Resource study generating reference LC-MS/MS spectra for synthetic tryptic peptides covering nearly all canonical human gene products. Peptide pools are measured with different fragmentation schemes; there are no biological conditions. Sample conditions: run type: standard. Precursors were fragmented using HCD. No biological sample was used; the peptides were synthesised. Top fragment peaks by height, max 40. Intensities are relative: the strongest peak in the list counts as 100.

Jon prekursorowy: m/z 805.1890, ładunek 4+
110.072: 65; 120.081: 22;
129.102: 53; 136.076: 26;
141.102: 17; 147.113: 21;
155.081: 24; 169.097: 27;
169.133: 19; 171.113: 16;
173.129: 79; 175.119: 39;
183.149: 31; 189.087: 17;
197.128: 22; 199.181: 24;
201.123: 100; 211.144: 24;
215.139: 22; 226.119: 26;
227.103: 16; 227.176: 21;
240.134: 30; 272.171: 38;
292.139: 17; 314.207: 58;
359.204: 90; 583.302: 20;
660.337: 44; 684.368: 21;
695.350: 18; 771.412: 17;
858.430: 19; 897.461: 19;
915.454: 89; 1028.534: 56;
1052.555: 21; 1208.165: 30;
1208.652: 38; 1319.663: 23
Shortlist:
#1 SLILTSTSPTLPRPHSPLPGHLGSSPLDSPR (0.99)
Modifications: none
Formula: C142H233N41O44
Calculated mass: 3216.7255 Da
Precursor error: +0.4 ppm
Share of listed intensity explained: 72%
Bonds covered: 12 of 30
Precursor neutral mass: 3216.727 Da
Ion assignments: immonium H (110.072), internal PG (155.081), internal LG (171.113), a(2) (173.129), y(1) (175.119), internal LP-CO (183.149), internal TS (189.087), internal LT-H2O (197.128), internal LI-CO (199.181), b(2) (201.123), internal LP (211.144), internal LT (215.139), internal LI (227.176), y(2) (272.171), internal PGH (292.139), b(3) (314.207), y(3) (359.204), y(11)++ (583.302), y(13)++ (660.337), y(6) (684.368), y(8) (858.430), y(9) (915.454), y(10) (1028.534), y(20)++ (1052.555), y(13) (1319.663)